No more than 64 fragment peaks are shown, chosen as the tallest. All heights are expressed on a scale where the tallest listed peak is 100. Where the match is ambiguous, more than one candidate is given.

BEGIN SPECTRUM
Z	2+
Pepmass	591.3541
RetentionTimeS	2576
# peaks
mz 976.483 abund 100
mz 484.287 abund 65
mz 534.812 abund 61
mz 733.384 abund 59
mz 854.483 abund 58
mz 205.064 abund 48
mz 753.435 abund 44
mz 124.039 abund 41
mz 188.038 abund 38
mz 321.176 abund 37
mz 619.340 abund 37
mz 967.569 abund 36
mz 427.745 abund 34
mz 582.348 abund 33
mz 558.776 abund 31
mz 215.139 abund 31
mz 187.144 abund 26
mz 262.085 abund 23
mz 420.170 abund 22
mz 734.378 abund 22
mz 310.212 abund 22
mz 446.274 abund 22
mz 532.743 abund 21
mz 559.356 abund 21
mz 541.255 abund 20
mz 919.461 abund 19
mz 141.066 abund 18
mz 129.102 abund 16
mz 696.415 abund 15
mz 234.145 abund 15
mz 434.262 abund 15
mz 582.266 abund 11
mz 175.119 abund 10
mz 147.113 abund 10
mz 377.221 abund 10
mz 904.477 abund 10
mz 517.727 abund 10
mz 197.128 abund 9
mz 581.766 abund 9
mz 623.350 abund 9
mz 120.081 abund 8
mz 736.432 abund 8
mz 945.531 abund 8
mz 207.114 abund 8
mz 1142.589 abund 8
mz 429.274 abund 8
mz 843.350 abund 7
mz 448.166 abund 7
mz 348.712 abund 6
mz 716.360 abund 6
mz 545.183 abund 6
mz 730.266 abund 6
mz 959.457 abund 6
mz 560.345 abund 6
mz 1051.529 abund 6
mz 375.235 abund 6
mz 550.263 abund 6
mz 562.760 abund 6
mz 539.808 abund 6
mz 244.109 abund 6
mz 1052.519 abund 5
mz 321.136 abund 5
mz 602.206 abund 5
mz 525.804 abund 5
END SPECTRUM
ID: LTLTGHIATVR (confident)
Elemental formula: C52H92N16O15
Calculated monoisotopic mass: 1180.6928 Da
Precursor mass error: +0.7 ppm
Share of listed intensity explained: 42%
Bonds covered: 9 of 10
From protein: Pre-mRNA-splicing factor prp5 (prp5, O13615)
Precursor neutral mass: 1180.694 Da
Stretches of unproven order: T9-V10
Matched peaks: 175.119 y1 +R, 375.235 y3 +TV, 446.274 y4 +A, 559.356 y5 +I, 696.415 y6 +H, 348.712 y6 2+, 753.435 y7 +G, 377.221 y7 2+, 854.483 y8 +T, 427.745 y8 2+, 967.569 y9 +L, 484.287 y9 2+, 534.812 y10 2+ +T, 215.139 b2 +LT, 429.274 b4 +LT, 623.350 b6 +GH, 736.432 b7 +I, 525.804 y10-H2O 2+, 197.128 b2-H2O, 310.212 b3-H2O, 187.144 a2, 582.348 prec-H2O 2+

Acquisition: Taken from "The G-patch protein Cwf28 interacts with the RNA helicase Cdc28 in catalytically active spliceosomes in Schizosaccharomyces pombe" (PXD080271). Source organism: Schizosaccharomyces pombe. Conditions of this sample: strain: h- cwf28-TAP::KanMX4; genotype: Cwf28 C-terminally TAP-tagged; material: tandem affinity purification eluate from cells; treatment: bait: Cwf28-TAP; medium: YE + 5S, 32 °C; extract: tandem affinity purification, tryptic digest. Digestion: trypsin. Instrument: LTQ Orbitrap Elite (fragmentation by HCD).